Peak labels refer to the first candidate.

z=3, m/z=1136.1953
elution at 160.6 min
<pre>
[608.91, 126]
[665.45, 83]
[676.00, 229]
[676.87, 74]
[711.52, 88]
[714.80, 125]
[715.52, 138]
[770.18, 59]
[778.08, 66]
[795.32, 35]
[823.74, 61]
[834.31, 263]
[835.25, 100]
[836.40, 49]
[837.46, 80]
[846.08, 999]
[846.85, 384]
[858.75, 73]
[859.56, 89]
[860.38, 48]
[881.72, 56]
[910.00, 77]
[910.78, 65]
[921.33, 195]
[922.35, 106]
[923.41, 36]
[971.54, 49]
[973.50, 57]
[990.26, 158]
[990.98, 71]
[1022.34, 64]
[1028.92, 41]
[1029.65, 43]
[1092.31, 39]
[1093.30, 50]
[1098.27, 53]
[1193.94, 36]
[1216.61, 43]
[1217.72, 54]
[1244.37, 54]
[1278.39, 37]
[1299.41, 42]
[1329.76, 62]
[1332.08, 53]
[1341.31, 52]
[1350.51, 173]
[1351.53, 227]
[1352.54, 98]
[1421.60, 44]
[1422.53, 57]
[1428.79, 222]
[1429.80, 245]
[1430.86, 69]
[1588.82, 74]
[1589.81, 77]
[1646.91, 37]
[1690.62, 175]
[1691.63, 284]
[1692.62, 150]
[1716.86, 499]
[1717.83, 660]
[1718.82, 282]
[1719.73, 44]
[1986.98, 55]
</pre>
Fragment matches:
b9++: 608.91
b10++: 665.45
y13++: 676.00
y14++: 711.52
b11++: 714.80
y8: 834.31
y8 isotope: 835.25
y17++: 846.08
y19++: 910.00
y9: 921.33
y9 isotope: 922.35
b7: 973.50
y20++: 990.26
y10: 1022.34
b18++: 1028.92
y11: 1093.30
b9: 1216.61
y24++: 1217.72
b10: 1329.76
y13: 1350.51
y14: 1421.60
b11: 1428.79
y28-H2O++: 1429.80
b12: 1588.82
b12 isotope: 1589.81
y17: 1690.62
b14: 1716.86
b14 isotope: 1717.83
First choice: [+229.1629]-TLSLTDINELVC[+57.0215]GAPGDAPC[+57.0215]ATSPC[+57.0215]GGAGC[+57.0215]R (prob. 0.90)
Modifications: a TMT 6/10/11-plex tag on the N-terminus, carbamidomethylation on C12, carbamidomethylation on C20, carbamidomethylation on C25 and carbamidomethylation on C30; Elemental formula: C135[13C]4H229N40[15N]O50S4; Monoisotopic mass: 3405.5624 Da; Mass error: +0.5 ppm; Share of listed intensity explained: 62%; Taxon: Homo sapiens; Specificity: one end was not made by the enzyme

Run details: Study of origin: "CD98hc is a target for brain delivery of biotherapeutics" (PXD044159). The sample comes from Homo sapiens. Proteins were subjected to digestion with trypsin. Instrument = Orbitrap Fusion; fragmentation = CID. Fragments were measured at unit resolution, so match them within 0.5 m/z.